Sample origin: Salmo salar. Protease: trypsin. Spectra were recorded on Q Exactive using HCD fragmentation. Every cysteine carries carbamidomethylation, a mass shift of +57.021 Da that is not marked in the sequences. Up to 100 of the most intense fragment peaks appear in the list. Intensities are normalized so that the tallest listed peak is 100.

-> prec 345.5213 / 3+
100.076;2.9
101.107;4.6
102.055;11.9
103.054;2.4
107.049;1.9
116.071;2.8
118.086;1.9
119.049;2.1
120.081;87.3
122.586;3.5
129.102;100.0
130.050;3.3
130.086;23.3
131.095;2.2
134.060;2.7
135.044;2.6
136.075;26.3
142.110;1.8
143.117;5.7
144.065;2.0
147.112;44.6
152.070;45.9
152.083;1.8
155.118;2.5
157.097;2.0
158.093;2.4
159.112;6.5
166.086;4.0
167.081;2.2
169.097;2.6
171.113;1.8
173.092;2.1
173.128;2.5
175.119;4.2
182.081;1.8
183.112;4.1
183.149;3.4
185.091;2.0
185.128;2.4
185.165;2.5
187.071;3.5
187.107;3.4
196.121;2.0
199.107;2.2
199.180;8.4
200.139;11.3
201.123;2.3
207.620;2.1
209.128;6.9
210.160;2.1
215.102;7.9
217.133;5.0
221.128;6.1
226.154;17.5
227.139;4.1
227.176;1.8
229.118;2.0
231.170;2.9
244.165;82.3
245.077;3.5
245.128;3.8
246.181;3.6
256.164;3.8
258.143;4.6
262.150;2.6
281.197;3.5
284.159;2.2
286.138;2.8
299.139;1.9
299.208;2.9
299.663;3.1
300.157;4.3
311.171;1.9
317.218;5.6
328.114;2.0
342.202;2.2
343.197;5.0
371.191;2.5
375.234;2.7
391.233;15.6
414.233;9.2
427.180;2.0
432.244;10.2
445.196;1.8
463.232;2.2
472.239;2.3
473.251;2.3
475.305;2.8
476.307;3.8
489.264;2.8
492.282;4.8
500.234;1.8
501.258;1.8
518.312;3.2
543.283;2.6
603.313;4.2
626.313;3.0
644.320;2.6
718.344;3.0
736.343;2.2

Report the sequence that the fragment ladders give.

Converting the precursor at m/z 345.5213 (3+) to neutral mass gives 1033.542 Da.

Take water plus a proton (19.018) as the start and read the y series from the C-terminus:
y1 147.112: +128.094 = K
y2 244.165: +97.053 = P
y3 391.233: +147.068 = F
y4 492.282: +101.049 = T
y6 736.343: +244.061 = a gap that fits D + E (order open)
Remaining mass between the last y ion and MH+: 298.21 = a stretch that the mass alone does not identify

The b series goes from the N-terminus, and its starting value is a proton (1.007):
b2 200.139: +199.132 = a gap that fits A + K (order open)
b3 299.208: +99.069 = V
b4 414.233: +115.025 = D
b5 543.283: +129.050 = E
b6 644.320: +101.037 = T
End of the b ladder to MH+ - H2O: 372.22 = a stretch that the mass alone does not identify

The steps fix [gap 199.132]VDETFPK, where a mass stands for residues that they leave open.

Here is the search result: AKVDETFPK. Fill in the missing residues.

Gap 199.132 -> AK (199.132)
Total: 1033.544 Da calculated, 1033.542 Da from the precursor.

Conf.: 0.99
Fragment annotation: y1 = 147.112; y2 = 244.165; y2²⁺ = 122.586; y3 = 391.233; y3²⁺ = 196.121; y4 = 492.282; y5²⁺ = 311.171; y6 = 736.343; b2 = 200.139; b3 = 299.208; b4 = 414.233; b4²⁺ = 207.620; b5 = 543.283; b6 = 644.320; y1-H2O = 129.102; y1-NH3 = 130.086; y2-H2O = 226.154; y2-NH3 = 227.139; y5-H2O = 603.313; y6-H2O = 718.344; y8-H2O²⁺ = 473.251; b2-NH3 = 183.112; b3-H2O = 281.197; b4-NH3²⁺ = 199.107; b6-H2O = 626.313; internal VD-CO = 187.107; internal VD = 215.102; internal FP-CO = 217.133; internal DE = 245.077; internal FP = 245.128; internal KVD = 343.197; internal KVDE = 472.239; Imm-K = 101.107; Imm-E = 102.055; Imm-F = 120.081